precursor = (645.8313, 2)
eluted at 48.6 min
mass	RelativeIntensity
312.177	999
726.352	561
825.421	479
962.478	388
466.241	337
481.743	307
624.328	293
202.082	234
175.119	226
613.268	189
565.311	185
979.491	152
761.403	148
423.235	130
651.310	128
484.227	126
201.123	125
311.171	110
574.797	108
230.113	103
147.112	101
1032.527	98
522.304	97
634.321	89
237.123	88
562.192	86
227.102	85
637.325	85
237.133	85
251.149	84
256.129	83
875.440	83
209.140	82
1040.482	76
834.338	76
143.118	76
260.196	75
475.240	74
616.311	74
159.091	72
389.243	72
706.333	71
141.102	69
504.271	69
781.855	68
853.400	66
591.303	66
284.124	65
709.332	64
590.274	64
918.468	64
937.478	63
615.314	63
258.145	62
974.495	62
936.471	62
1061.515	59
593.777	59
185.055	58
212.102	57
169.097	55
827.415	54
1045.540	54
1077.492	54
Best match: [+43.0058]-VSVHVIEGDHR
Certainty: 99%
Modifications: carbamylation on the N-terminus
Cleavages seen: 9 of 10
Organism: Homo sapiens
Measured neutral mass: 1289.648 Da
Annotated peaks: y1 +R at 175.119, y2 +H at 312.177, y4 +GD at 484.227, y5 +E at 613.268, y6 +I at 726.352, y7 +V at 825.421, y8 +H at 962.478, y8 2+ at 481.743, y10 2+ +SV at 574.797, b2 +[+43.0058]-VS at 230.113, b4 +VH at 466.241, b5 +V at 565.311, b9 at 979.491, y6-NH3 at 709.332, b2-H2O at 212.102, b3-H2O at 311.171, int(VH-CO) at 209.140, int(VH) at 237.133, int(SVHV) at 423.235

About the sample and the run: The sample analysed here came from Homo sapiens. Conditions of this sample: strain: NB4; material: cells; medium: RPMI-1640; method: label-free nanoLC-MS/MS, Q Exactive, Top10 HCD. enzyme=trypsin. Fragmentation used: HCD.